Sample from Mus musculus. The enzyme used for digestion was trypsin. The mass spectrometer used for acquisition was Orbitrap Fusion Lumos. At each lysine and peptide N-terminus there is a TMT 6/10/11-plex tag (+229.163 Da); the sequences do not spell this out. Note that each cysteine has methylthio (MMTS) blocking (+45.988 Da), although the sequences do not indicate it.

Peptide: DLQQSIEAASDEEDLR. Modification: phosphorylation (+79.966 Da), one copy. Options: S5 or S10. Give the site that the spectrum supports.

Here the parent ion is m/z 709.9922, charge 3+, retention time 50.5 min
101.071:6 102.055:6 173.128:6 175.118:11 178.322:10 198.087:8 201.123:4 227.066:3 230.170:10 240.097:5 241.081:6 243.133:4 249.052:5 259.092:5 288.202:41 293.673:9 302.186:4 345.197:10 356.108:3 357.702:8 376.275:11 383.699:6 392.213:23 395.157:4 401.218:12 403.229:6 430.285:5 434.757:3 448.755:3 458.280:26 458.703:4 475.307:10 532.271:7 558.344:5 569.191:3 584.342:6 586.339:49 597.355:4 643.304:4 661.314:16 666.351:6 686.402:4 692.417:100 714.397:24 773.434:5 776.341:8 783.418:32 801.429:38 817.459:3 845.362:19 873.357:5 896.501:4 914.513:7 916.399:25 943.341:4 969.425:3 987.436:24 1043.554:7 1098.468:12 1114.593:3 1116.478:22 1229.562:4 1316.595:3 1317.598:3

The modification sits at S10, so the peptide is DLQQSIEAAS[Phospho]DEEDLR. Localization to S10 is in line with b5 at 801.429, b6 at 914.513 and b7 at 1043.554; localization to S5 is not.

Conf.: 0.99
Peak identities:
101.071,immonium Q
102.055,immonium E
173.128,internal SI-CO
175.118,y1
201.123,internal SI
230.170,tag ion
241.081,internal EE-H2O
243.133,internal IE
259.092,internal EE
288.202,y2
345.197,b1
403.229,y3
430.285,a2
458.280,b2
458.703,y8-H3PO4^2+
532.271,y4
558.344,a3
586.339,b3
643.304,y5-H2O
661.314,y5
686.402,a4
714.397,b4
773.434,a5
776.341,y6
783.418,b5-H2O
801.429,b5
845.362,y7-H3PO4
896.501,b6-H2O
914.513,b6
916.399,y8-H3PO4
943.341,y7
987.436,y9-H3PO4
1043.554,b7
1114.593,b8
1116.478,y10-H3PO4
1229.562,y11-H3PO4
1316.595,y12-H3PO4
1317.598,y12-H3PO4 13C